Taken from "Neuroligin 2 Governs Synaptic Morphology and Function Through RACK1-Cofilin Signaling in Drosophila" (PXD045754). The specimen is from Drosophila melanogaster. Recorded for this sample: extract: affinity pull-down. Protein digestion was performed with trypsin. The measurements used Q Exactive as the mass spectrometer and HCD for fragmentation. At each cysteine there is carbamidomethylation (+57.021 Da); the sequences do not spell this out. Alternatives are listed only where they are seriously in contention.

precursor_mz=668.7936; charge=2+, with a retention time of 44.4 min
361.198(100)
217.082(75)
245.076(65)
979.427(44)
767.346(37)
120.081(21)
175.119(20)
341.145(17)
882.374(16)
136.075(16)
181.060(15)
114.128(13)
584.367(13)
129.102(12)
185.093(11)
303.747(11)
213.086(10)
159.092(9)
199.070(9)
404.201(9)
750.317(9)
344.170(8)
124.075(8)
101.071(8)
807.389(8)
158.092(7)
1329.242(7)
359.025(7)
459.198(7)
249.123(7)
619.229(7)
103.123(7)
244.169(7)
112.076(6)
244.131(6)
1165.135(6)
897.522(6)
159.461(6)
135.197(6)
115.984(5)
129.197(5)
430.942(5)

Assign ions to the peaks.
101.071,imm Q
136.075,imm Y
158.092,y1-NH3
159.092,imm W
175.119,y1
185.093,internal PD-CO
213.086,internal PD
217.082,a2
245.076,b2
341.145,internal PDQ
344.170,y2-NH3
361.198,y2
459.198,y3-NH3
750.317,y5-NH3
767.346,y5
882.374,y6
979.427,y7

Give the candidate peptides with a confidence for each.
DEIPDQYDWR 99%

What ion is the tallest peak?
The ion y2 gives the peak at m/z 361.198; it corresponds to the last 2 residues (WR), charge 1+.

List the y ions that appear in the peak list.
y1, y2, y5, y6 and y7.